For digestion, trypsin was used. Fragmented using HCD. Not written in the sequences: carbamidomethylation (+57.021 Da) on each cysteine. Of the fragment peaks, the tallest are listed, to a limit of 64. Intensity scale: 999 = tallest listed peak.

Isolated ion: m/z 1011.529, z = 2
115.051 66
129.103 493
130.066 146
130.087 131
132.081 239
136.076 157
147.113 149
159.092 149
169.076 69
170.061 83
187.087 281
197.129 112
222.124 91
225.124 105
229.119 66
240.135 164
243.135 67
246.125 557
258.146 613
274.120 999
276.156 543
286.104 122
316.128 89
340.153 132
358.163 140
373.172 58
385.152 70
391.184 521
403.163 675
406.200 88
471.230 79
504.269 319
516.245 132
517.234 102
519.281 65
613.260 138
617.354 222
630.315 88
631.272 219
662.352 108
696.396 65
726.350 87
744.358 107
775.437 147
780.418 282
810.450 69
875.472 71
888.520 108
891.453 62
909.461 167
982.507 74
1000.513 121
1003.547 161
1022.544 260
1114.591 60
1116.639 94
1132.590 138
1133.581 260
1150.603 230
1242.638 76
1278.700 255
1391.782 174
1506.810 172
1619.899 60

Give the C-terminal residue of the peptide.
Lysine (K).

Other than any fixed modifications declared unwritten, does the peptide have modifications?
No modifications to list.

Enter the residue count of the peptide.
The peptide has 16 residues.

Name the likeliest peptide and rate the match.
SWEIDLKQLEYLIDEK (99%)

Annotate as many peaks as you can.
129.103: y1-H2O, 130.087: y1-NH3, 136.076: Y immonium, 147.113: y1, 159.092: W immonium, 225.124: int. EI-H2O, 229.119: int. ID, 243.135: int. EI, 246.125: a2, 258.146: y2-H2O, 274.120: b2, 276.156: y2, 316.128: int. WE, 340.153: int. EID-H2O, 358.163: int. EID, 373.172: y3-H2O, 385.152: b3-H2O, 391.184: y3, 403.163: b3, 406.200: int. LEY, 504.269: y4, 516.245: b4, 519.281: int. LEYL, 613.260: b5-H2O, 617.354: y5, 631.272: b5, 696.396: y11^2, 726.350: b6-H2O, 744.358: b6, 780.418: y6, 810.450: y13^2, 891.453: y7-H2O, 909.461: y7, 982.507: b8-H2O, 1000.513: b8, 1022.544: y8, 1132.590: y9-H2O, 1133.581: y9-NH3, 1150.603: y9, 1242.638: b10, 1278.700: y10, 1391.782: y11, 1506.810: y12, 1619.899: y13

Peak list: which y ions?
y1, y2, y3, y4, y5, y6, y7, y8, y9, y10, y11, y12 and y13.

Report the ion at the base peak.
The peak at m/z 274.120 is assigned to b2, which represents the first 2 residues (SW), charge 1+.

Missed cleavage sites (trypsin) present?
1 missed: after K7.

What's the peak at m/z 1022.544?
m/z 1022.544 is labelled y8, which refers to the last 8 residues (LEYLIDEK), charge 1+.